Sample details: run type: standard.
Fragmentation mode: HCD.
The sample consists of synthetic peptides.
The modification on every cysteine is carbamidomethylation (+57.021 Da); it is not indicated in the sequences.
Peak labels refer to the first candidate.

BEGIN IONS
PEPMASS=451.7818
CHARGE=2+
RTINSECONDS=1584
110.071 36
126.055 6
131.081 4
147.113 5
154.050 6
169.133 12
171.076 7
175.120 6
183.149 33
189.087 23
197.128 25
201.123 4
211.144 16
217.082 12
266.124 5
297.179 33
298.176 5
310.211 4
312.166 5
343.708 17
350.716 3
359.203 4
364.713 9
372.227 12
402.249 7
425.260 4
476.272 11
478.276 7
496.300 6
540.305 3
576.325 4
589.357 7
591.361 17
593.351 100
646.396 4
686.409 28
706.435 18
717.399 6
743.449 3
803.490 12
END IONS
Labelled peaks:
110.071 → imm. H
169.133 → a2
175.120 → y1
183.149 → internal PL-CO
197.128 → b2
211.144 → internal PL
297.179 → y5^2
310.211 → b3
402.249 → y7^2
425.260 → y3
496.300 → y4
576.325 → y5-NH3
593.351 → y5
706.435 → y6
803.490 → y7
Best match: VPLPAHLR
Match probability: 99%
Chemical formula: C42H71N13O9 | Error: -0.8 ppm | Precursor neutral mass: 901.549 Da